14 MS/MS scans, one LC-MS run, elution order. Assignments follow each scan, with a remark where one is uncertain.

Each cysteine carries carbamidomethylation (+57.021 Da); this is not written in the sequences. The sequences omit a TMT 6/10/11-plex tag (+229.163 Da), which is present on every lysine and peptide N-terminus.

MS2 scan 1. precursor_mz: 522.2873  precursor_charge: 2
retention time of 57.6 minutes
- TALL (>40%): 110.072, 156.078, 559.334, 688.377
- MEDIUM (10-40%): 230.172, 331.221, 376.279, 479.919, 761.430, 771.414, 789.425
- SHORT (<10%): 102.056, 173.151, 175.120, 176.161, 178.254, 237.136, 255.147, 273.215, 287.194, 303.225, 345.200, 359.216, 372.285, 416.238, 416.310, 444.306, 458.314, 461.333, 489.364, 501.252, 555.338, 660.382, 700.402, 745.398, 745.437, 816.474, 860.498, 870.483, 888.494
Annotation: 156.078: y1 +H; 255.147: y2 +V; 331.221: b1 +T; 444.306: b2 +I; 559.334: b3 +D; 688.377: b4 +E; 789.425: b5 +T; 888.494: b6 +V; 237.136: y2-H2O; 771.414: b5-H2O; 870.483: b6-H2O; 303.225: a1; 416.310: a2; 660.382: a4; 761.430: a5; 860.498: a6; 102.056: E immonium; 110.072: H immonium; 230.172: whole tag
Likeliest peptide: TIDETVH (confidence 99%)
PTMs: only the fixed ones | Precursor mass error: +9.8 ppm | Order not shown by the fragments: none

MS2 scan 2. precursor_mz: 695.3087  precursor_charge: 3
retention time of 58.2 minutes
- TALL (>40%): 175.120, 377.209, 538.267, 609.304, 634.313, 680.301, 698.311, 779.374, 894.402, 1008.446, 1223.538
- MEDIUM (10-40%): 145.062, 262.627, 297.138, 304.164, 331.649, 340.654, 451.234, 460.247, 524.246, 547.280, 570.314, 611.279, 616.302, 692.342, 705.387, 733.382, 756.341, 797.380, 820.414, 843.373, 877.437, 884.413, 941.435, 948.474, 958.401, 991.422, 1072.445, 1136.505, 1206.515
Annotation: 175.120: y1 +R; 304.164: y2 +E; 451.234: y3 +F; 538.267: y4 +S; 609.304: y5 +A; 756.341: y6 +M(ox); 843.373: y7 +S; 958.401: y8 +D; 1072.445: y9 +N; 524.246: b2 +MM(diox); 611.279: b3 +S; 698.311: b4 +S; 797.380: b5 +V; 884.413: b6 +S; 941.435: b7 +G; 692.342: y6-CH4SO; 894.402: y8-CH4SO; 1008.446: y9-CH4SO; 1136.505: y11-CH4SO; 680.301: b4-H2O; 779.374: b5-H2O; 1223.538: b10-H2O; 145.062: int SG
Likeliest peptide: MM(diox)SSVSGANDSM(ox)ASFER (confidence 80%); alternatively M(diox)MSSVSGANDSM(ox)ASFER (confidence 10%)
Positional isomers that this scan does not fully resolve.

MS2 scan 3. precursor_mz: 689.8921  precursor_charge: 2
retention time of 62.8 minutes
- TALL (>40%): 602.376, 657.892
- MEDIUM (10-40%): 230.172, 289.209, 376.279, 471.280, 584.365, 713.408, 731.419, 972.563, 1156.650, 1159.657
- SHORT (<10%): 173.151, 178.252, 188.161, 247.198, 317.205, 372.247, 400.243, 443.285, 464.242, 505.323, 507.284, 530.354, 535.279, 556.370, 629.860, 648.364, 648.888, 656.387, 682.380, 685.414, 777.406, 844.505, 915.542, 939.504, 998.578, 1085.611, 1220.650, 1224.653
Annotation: 376.279: y1 +K; 505.323: y2 +E; 602.376: y3 +P; 731.419: y4 +E; 844.505: y5 +I; 915.542: y6 +A; 317.205: b1 +S; 464.242: b2 +M(ox); 535.279: b3 +A; 648.364: b4 +I; 777.406: b5 +E; 584.365: y3-H2O; 713.408: y4-H2O; 998.578: y7-CH4SO; 400.243: b2-CH4SO; 471.280: b3-CH4SO; 939.504: b7-CH4SO; 289.209: a1; 507.284: a3; 657.892: precursor-CH4SO 2+; 230.172: whole tag
Likeliest peptide: SM(ox)AIEPEK (confidence 99%)
PTMs: oxidation on M2 | Precursor mass error: +8.5 ppm | Order not shown by the fragments: none

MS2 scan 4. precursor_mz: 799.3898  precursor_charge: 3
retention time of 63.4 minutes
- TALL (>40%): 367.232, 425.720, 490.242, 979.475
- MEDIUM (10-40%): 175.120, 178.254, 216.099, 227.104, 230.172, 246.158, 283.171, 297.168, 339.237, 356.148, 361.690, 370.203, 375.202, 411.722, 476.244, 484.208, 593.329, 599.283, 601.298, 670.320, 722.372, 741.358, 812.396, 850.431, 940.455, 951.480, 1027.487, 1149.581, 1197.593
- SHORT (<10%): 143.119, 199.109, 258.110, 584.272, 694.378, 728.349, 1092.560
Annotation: -
Likeliest peptide: no reliable match

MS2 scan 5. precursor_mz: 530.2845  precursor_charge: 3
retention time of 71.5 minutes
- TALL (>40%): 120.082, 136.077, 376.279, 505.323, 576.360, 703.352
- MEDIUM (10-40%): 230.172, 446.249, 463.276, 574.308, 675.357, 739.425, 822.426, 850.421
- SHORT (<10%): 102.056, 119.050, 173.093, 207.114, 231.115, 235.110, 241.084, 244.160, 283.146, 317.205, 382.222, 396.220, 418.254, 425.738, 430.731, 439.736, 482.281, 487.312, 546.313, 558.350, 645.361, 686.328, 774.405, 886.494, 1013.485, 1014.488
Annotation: 376.279: y1 +K; 505.323: y2 +E; 576.360: y3 +A; 739.425: y4 +Y; 886.494: y5 +F; 317.205: b1 +S; 446.249: b2 +E; 574.308: b3 +Q; 703.352: b4 +E; 850.421: b5 +F; 1013.485: b6 +Y; 487.312: y2-H2O; 244.160: y2-H2O 2+; 558.350: y3-H2O; 686.328: b4-NH3; 418.254: a2; 546.313: a3; 675.357: a4; 822.426: a5; 207.114: int YA-CO; 235.110: int YA; 102.056: E immonium; 120.082: F immonium; 136.077: Y immonium; 230.172: whole tag; 1014.488: b6 iso1
Likeliest peptide: SEQEFYAEK (confidence 99%)
PTMs: only the fixed ones | Precursor mass error: +8.2 ppm | Order not shown by the fragments: none

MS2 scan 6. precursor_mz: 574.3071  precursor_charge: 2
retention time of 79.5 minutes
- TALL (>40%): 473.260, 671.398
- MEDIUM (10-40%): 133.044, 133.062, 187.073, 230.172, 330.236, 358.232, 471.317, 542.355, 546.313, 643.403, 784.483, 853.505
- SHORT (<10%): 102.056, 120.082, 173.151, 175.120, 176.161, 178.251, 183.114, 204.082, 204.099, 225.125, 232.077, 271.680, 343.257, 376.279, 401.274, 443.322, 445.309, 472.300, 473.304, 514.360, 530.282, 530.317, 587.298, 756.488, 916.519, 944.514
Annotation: 133.062: y1 +N; 204.099: y2 +A; 358.232: b1 +Q; 471.317: b2 +L; 542.355: b3 +A; 671.398: b4 +E; 784.483: b5 +L; 944.514: b6 +C; 187.073: y2-NH3; 330.236: a1; 443.322: a2; 514.360: a3; 643.403: a4; 756.488: a5; 916.519: a6; 204.082: int CA-CO; 232.077: int CA; 102.056: E immonium; 133.044: C(cam) immonium; 230.172: whole tag
Likeliest peptide: QLAELCAN (confidence 99%)
PTMs: only the fixed ones | Precursor mass error: +7.9 ppm | Order not shown by the fragments: none

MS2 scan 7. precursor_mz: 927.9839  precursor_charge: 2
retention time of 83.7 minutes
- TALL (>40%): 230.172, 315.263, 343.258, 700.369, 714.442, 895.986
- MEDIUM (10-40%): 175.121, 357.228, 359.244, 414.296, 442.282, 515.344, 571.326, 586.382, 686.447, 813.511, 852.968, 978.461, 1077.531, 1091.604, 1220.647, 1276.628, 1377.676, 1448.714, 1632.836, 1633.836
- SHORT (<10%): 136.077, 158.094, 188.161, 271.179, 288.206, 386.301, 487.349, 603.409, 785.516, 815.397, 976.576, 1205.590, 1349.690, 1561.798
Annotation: 175.121: y1 +R; 288.206: y2 +L; 359.244: y3 +A; 343.258: b1 +I; 414.296: b2 +A; 515.344: b3 +T; 586.382: b4 +A; 714.442: b5 +Q; 813.511: b6 +V; 976.576: b7 +Y; 1091.604: b8 +D; 1220.647: b9 +E; 1349.690: b10 +E; 158.094: y1-NH3; 271.179: y2-NH3; 442.282: y4-CH4SO; 571.326: y5-CH4SO; 700.369: y6-CH4SO; 815.397: y7-CH4SO; 978.461: y8-CH4SO; 1077.531: y9-CH4SO; 1205.590: y10-CH4SO; 1276.628: y11-CH4SO; 1377.676: y12-CH4SO; 1448.714: y13-CH4SO; 315.263: a1; 386.301: a2; 487.349: a3; 686.447: a5; 785.516: a6; 895.986: precursor-CH4SO 2+; 136.077: Y immonium; 230.172: whole tag
Likeliest peptide: IATAQVYDEEM(ox)ALR (confidence 99%)
PTMs: oxidation on M11 | Precursor mass error: +7.4 ppm | Order not shown by the fragments: none

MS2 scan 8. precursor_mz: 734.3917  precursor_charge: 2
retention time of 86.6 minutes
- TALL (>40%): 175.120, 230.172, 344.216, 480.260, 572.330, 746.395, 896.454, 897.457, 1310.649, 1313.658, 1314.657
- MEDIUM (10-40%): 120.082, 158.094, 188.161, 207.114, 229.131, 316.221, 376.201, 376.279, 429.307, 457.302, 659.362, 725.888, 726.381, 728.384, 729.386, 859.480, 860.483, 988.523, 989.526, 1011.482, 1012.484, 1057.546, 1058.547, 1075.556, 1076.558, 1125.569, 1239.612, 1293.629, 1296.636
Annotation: 175.120: y1 +R; 480.260: y4 +SFA; 896.454: y8; 1011.482: y9 +D; 344.216: b1 +N; 457.302: b2 +L; 572.330: b3 +D; 659.362: b4 +S; 746.395: b5 +S; 859.480: b6 +I; 988.523: b7 +E; 1075.556: b8 +S; 158.094: y1-NH3; 229.131: y2-NH3; 376.201: y3-NH3; 728.384: b5-H2O; 1057.546: b8-H2O; 316.221: a1; 429.307: a2; 120.082: F immonium; 230.172: whole tag
Likeliest peptide: NLDSSIESFAR (confidence 99%)
PTMs: only the fixed ones | Precursor mass error: +8.2 ppm | Order not shown by the fragments: F9-A10

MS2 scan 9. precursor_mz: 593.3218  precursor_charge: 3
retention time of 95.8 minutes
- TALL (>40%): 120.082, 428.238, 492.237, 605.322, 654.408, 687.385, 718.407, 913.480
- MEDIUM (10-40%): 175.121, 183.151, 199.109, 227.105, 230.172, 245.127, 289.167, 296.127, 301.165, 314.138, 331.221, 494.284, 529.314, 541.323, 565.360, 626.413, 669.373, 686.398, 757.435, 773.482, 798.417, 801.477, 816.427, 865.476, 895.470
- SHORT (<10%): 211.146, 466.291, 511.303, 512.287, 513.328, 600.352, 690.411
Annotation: 175.121: y1 +R; 529.314: y4 +P(ox)LQ; 600.352: y5 +A; 687.385: y6 +S; 816.427: y7 +E; 913.480: y8 +P; 492.237: b2 +M(ox)D; 605.322: b3 +I; 718.407: b4 +L; 865.476: b5 +F; 511.303: y4-H2O; 512.287: y4-NH3; 669.373: y6-H2O; 798.417: y7-H2O; 895.470: y8-H2O; 428.238: b2-CH4SO; 541.323: b3-CH4SO; 654.408: b4-CH4SO; 801.477: b5-CH4SO; 690.411: a4; 199.109: int PE-CO; 227.105: int PE; 296.127: int PES-H2O; 314.138: int PES; 120.082: F immonium; 230.172: whole tag
Likeliest peptide: M(ox)DILFPESAP(ox)LQR (confidence 70%); alternatively something unlisted (confidence 30%)

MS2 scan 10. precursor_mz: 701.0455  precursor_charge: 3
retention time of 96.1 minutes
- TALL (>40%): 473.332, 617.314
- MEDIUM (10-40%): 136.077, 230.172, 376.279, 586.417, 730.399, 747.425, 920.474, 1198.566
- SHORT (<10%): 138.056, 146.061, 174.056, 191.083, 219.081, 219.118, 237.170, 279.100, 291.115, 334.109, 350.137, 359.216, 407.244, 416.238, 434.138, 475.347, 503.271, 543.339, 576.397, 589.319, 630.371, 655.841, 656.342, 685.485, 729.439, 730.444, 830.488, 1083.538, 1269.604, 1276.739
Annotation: 376.279: y1 +K; 473.332: y2 +P; 237.170: y2 2+; 586.417: y3 +I; 685.485: y4 +V; 359.216: b1 +E; 416.238: b2 +G; 503.271: b3 +S; 617.314: b4 +N; 730.399: b5 +I; 920.474: b6 +W(kyn); 1083.538: b7 +Y; 1198.566: b8 +D; 1269.604: b9 +A; 589.319: a4; 219.081: int AM(ox); 279.100: int YD; 334.109: int DAM(ox); 350.137: int YDA; 136.077: Y immonium; 230.172: whole tag
Likeliest peptide: EGSNIW(kyn)YDAM(ox)VIPK (confidence 90%)
PTMs: oxidation to kynurenine on W6 and oxidation on M10 | Precursor mass error: +8.5 ppm | Order not shown by the fragments: none

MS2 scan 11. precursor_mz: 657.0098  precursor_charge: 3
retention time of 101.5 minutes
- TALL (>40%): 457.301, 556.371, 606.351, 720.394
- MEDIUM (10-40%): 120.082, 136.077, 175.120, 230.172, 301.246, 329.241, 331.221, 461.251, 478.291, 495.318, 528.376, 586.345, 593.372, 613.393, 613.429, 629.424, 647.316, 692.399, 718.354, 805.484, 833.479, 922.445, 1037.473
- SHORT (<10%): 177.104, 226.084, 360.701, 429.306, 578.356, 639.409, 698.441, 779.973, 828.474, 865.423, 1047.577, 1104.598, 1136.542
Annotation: 175.120: y1 +R; 461.251: y4 +SQA; 647.316: y6 +GE; 718.354: y7 +A; 865.423: y8 +F; 922.445: y9 +G; 1037.473: y10 +N(deam); 1136.542: y11 +V; 331.221: b1 +T; 478.291: b2 +F; 606.351: b3 +Q; 720.394: b4 +N; 833.479: b5 +L; 1047.577: b7 +VN(deam); 1104.598: b8 +G; 578.356: a3; 692.399: a4; 805.484: a5; 120.082: F immonium; 230.172: whole tag
Likeliest peptide: TFQNLVN(deam)GFAGESQAR (confidence 99%)
PTMs: deamidation on N7 | Precursor mass error: +8.7 ppm | Order not shown by the fragments: G11-E12, S13-A15

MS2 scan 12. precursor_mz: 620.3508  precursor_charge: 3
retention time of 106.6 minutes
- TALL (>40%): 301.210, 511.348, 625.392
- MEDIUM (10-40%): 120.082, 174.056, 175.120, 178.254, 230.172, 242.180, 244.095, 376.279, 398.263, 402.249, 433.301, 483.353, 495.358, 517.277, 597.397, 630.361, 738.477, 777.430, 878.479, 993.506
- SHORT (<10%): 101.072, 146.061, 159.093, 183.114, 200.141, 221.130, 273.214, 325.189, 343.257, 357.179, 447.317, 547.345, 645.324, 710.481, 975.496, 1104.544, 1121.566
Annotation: 175.120: y1 +R; 402.249: y3 +QV; 517.277: y4 +N(deam); 630.361: y5 +L; 777.430: y6 +F; 878.479: y7 +T; 993.506: y8 +D; 1121.566: y9 +Q; 301.210: b1 +A; 398.263: b2 +P; 511.348: b3 +I; 625.392: b4 +N; 738.477: b5 +L; 975.496: y8-H2O; 1104.544: y9-NH3; 273.214: a1; 483.353: a3; 597.397: a4; 710.481: a5; 244.095: int QD; 325.189: int PIN; 357.179: int LQD; 101.072: Q immonium; 120.082: F immonium; 230.172: whole tag
Likeliest peptide: APINLQDTFLN(deam)QVR (confidence 95%)
PTMs: deamidation on N11 | Precursor mass error: +8.3 ppm | Order not shown by the fragments: Q12-V13

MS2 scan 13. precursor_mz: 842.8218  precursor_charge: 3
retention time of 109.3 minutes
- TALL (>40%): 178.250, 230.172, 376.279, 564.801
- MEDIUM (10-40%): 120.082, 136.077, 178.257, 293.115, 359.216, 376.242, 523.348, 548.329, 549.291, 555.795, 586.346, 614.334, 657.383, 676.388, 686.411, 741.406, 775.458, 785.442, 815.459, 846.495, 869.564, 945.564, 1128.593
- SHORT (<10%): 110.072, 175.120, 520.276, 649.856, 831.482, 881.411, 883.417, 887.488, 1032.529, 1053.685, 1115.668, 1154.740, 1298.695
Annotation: 376.279: y1 +K; 548.329: y3 +GD; 676.388: y4 +Q; 775.458: y5 +V; 846.495: y6 +A; 945.564: y7 +V; 1115.668: y9 +AV; 586.346: b4; 657.383: b5 +A; 785.442: b6 +Q; 1128.593: b10; 1298.695: b12 +VA; 230.172: whole tag
Likeliest peptide: VDAAAQGTNAVAIAVVAVQGDK (confidence 75%); alternatively something unlisted (confidence 25%)

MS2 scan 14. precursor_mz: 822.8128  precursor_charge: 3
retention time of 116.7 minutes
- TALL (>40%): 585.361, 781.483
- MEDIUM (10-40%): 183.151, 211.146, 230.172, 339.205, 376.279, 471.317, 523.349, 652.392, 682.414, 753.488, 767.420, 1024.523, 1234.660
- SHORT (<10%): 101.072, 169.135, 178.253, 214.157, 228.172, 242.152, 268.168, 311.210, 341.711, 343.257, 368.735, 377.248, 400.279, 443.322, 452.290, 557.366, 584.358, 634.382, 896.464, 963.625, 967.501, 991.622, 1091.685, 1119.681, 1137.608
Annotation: 376.279: y1 +K; 523.349: y2 +F; 652.392: y3 +Q(deam); 767.420: y4 +D; 896.464: y5 +E; 967.501: y6 +A; 1024.523: y7 +G; 1137.608: y8 +I; 1234.660: y9 +P; 343.257: b1 +L; 400.279: b2 +G; 471.317: b3 +A; 585.361: b4 +N; 682.414: b5 +P; 781.483: b6 +V; 991.622: b8 +PI; 1119.681: b9 +Q; 634.382: y3-H2O; 443.322: a3; 557.366: a4; 753.488: a6; 963.625: a8; 1091.685: a9; 183.151: int PI-CO; 211.146: int PI; 214.157: int IQ-CO; 242.152: int IQ; 268.168: int PIG; 339.205: int PIQ; 452.290: int PIQI; 101.072: Q immonium; 230.172: whole tag
Likeliest peptide: LGANPVPIQIPIGAEDQ(deam)FK (confidence 99%)
PTMs: deamidation on Q17 | Precursor mass error: +9.3 ppm | Order not shown by the fragments: P7-I8

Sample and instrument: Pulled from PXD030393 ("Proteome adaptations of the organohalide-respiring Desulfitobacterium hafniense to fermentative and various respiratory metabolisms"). This one is from Desulfitobacterium hafniense DCB-2. The sample: strain: DCB-2; material: cells; extract: OFF-Gel peptide fraction; fraction: 01. Proteins were cut into peptides with trypsin. Acquisition details: instrument Orbitrap Fusion Lumos, fragmentation HCD.